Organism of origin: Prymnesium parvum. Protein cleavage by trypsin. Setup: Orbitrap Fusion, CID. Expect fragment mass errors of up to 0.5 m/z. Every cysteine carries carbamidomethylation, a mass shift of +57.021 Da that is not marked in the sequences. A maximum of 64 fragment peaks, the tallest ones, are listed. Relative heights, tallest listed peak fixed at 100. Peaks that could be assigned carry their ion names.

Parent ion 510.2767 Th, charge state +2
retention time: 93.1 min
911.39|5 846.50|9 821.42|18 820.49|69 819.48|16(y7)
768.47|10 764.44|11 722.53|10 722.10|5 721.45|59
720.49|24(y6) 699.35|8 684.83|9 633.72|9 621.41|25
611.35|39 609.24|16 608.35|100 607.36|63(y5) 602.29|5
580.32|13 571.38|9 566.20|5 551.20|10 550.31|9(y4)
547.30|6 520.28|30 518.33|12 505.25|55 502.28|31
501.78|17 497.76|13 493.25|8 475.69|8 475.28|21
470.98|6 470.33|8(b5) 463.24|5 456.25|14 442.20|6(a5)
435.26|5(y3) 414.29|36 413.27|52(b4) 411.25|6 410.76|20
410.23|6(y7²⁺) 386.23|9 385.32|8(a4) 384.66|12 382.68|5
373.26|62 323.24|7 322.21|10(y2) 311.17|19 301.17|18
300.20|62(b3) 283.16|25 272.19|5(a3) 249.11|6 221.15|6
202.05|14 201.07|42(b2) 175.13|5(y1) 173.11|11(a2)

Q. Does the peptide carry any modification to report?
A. No modifications to list.

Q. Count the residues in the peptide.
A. 9 residues.

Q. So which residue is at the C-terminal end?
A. Residue: arginine (R).

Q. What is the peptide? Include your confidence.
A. AEVLGDLFR
P(correct): 0.99

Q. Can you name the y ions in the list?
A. y1, y2, y3, y4, y5, y6 and y7.

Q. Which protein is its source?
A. Uncharacterized protein (AB1Y20_019889, A0AB34JS46), residues 360 to 368.

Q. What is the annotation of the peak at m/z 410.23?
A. m/z 410.23 is labelled y7²⁺, which refers to the last 7 residues (VLGDLFR), charge 2+.